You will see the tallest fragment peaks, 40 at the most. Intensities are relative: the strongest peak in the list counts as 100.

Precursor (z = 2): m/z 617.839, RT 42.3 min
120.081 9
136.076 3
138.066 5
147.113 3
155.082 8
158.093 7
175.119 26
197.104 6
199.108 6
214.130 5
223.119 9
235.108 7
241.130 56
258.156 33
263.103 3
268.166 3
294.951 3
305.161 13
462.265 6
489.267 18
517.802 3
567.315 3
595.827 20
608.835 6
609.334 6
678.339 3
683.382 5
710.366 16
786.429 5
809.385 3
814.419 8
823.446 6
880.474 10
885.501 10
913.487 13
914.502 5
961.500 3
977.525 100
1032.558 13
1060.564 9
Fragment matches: 175.119 y1 +R | 710.366 y6 | 823.446 y7 +L | 880.474 y8 +G | 977.525 y9 +P | 489.267 y9^2 | 567.315 y10^2 +R | 258.156 b2 +TR | 683.382 b7 | 814.419 b8 +M | 913.487 b9 +V | 1060.564 b10 +F | 158.093 y1-NH3 | 305.161 y2-NH3 | 241.130 b2-NH3 | 786.429 a8 | 885.501 a9 | 608.835 prec-H2O^2 | 609.334 prec-NH3^2 | 155.082 internal-PG | 268.166 internal-PGL | 120.081 F immonium
Call: TRPGLGTMVFR 0.99
Intensity explained: 78%
Backbone bonds with an ion: 9 of 10
Protein match: pre-mRNA splicing regulator USH1G (USH1G, Q495M9)
Organism: Homo sapiens
Precursor neutral mass: 1233.663 Da
Residues the ladder does not order: G6-T7

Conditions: Organism: Homo sapiens. Dissociation method: HCD.